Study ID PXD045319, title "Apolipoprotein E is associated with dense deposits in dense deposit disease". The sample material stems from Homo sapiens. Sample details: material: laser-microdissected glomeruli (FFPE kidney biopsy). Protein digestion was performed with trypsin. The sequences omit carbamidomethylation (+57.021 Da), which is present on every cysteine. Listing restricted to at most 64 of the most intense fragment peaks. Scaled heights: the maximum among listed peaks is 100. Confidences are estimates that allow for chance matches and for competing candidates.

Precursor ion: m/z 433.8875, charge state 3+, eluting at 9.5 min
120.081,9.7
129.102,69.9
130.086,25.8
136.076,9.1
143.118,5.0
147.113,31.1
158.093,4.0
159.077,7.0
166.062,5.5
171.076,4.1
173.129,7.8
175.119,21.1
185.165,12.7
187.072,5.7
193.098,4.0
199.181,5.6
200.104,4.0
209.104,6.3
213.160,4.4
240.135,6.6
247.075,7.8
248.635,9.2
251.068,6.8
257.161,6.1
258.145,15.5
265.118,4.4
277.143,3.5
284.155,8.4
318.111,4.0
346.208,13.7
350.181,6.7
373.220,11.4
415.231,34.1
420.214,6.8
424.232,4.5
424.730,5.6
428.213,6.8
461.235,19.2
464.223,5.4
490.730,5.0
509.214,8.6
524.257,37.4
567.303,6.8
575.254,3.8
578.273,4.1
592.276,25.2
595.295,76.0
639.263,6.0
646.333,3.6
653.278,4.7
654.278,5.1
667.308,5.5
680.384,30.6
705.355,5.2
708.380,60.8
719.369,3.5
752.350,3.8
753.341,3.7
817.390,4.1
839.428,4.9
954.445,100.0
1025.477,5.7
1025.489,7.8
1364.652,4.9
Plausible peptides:
1. HRTEALMDAQK 99%
Modifications: none | Chemical formula: C53H90N18O18S | Calculated mass: 1298.6401 Da | Matched intensity: 68% | Bonds covered: 7 of 10 | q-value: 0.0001 | Species: Homo sapiens | Precursor neutral mass: 1298.641 Da | Order not shown by the fragments: H1-E4
What each peak is: [(147.113, "y1"), (346.208, "y3"), (461.235, "y4"), (592.276, "y5"), (705.355, "y6"), (524.257, "b4"), (595.295, "b5"), (708.380, "b6"), (420.214, "b7++"), (954.445, "b8"), (1025.489, "b9"), (129.102, "y1-H2O"), (130.086, "y1-NH3"), (257.161, "y2-H2O"), (258.145, "y2-NH3"), (575.254, "y5-NH3"), (277.143, "b2-NH3"), (578.273, "b5-NH3"), (567.303, "a5"), (680.384, "a6"), (428.213, "prec-NH3+++"), (159.077, "internal DA-CO"), (187.072, "internal DA"), (200.104, "internal AQ"), (247.075, "internal MD"), (318.111, "internal MDA")]